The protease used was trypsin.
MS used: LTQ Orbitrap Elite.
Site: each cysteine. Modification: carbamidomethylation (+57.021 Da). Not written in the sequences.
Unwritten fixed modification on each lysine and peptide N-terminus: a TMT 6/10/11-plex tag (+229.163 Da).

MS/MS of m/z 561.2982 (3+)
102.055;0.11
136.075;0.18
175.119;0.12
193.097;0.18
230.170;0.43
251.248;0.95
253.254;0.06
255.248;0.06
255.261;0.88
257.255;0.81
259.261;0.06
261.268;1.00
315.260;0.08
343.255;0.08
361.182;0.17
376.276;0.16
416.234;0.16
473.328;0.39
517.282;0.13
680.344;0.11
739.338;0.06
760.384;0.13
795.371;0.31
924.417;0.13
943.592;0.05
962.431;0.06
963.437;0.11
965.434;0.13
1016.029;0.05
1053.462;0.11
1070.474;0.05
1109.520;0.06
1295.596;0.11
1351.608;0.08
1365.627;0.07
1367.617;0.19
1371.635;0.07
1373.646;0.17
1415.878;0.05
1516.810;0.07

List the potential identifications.
1. ADTYDEERPK (confidence 99%)

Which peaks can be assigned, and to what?
102.055,Imm-E
136.075,Imm-Y
230.170,whole tag
376.276,y1
416.234,b2
473.328,y2
517.282,b3
680.344,b4
795.371,b5
924.417,b6
1053.462,b7